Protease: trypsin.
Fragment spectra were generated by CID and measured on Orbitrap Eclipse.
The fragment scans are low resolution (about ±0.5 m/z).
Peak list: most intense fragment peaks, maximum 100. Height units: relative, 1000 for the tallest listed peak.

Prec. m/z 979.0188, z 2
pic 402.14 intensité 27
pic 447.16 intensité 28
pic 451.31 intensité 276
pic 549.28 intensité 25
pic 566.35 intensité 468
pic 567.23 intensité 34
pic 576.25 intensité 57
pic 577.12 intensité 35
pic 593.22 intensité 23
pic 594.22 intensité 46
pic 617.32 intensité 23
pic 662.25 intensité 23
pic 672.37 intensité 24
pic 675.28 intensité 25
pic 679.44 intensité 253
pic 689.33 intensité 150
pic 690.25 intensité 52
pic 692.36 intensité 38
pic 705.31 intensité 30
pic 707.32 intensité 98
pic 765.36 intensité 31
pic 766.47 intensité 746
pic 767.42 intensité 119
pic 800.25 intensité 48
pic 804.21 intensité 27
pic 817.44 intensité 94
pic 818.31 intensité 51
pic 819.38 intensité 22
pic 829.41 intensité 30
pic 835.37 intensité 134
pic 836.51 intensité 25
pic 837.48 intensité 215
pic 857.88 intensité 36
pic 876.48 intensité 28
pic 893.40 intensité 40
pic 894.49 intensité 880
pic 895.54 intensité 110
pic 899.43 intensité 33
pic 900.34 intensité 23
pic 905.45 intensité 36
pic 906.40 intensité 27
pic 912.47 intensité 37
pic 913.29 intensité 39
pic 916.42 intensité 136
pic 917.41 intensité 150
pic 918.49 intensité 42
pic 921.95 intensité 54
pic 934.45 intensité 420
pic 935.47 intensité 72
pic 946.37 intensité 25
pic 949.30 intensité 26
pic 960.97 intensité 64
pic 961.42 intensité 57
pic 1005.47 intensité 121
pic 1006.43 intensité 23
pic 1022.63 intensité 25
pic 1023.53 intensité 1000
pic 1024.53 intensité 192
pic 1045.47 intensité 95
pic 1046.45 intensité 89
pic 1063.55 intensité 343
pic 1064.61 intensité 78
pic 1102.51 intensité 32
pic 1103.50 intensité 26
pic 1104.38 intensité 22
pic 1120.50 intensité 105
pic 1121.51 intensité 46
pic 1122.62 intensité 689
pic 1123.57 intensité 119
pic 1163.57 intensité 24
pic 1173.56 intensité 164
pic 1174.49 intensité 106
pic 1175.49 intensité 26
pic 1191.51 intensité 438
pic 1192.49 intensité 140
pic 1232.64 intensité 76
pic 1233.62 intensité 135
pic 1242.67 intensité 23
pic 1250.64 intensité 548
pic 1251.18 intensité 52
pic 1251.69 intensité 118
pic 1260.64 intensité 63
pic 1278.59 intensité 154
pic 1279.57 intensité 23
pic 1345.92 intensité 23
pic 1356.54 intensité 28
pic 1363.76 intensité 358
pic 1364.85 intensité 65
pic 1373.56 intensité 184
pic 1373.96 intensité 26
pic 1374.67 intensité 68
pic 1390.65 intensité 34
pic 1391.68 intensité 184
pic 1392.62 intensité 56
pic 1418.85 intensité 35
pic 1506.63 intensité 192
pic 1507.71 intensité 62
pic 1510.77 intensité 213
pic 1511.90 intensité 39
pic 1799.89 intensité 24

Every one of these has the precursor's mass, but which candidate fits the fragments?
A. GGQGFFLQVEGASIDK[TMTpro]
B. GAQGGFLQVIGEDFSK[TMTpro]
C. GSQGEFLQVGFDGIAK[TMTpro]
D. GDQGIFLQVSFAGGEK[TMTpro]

A
The number of matched b and y ions is 25 for A, 3 for B, 4 for C and 9 for D.

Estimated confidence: 0.99
Peak identities: 447.16 -> b5, 451.31 -> y1, 549.28 -> y2-NH3, 566.35 -> y2, 567.23 -> y2 M+1, 576.25 -> b6-H2O, 594.22 -> b6, 679.44 -> y3, 689.33 -> b7-H2O, 707.32 -> b7, 766.47 -> y4, 767.42 -> y4 M+1, 817.44 -> b8-H2O, 829.41 -> y12²⁺, 835.37 -> b8, 836.51 -> b8 M+1, 837.48 -> y5, 876.48 -> y6-H2O, 894.49 -> y6, 895.54 -> y6 M+1, 916.42 -> b9-H2O, 917.41 -> b9-NH3, 918.49 -> b9-NH3 M+1, 921.95 -> y14²⁺, 934.45 -> b9, 935.47 -> b9 M+1, 1005.47 -> y7-H2O, 1023.53 -> y7, 1024.53 -> y7 M+1, 1045.47 -> b10-H2O, 1063.55 -> b10, 1064.61 -> b10 M+1, 1102.51 -> b11-H2O, 1120.50 -> b11, 1121.51 -> b11 M+1, 1122.62 -> y8, 1123.57 -> y8 M+1, 1163.57 -> a12, 1173.56 -> b12-H2O, 1191.51 -> b12, 1192.49 -> b12 M+1, 1232.64 -> y9-H2O, 1233.62 -> y9-NH3, 1250.64 -> y9, 1260.64 -> b13-H2O, 1278.59 -> b13, 1279.57 -> b13 M+1, 1363.76 -> y10, 1364.85 -> y10 M+1, 1391.68 -> b14, 1392.62 -> b14 M+1, 1506.63 -> b15, 1507.71 -> b15 M+1, 1510.77 -> y11, 1511.90 -> y11 M+1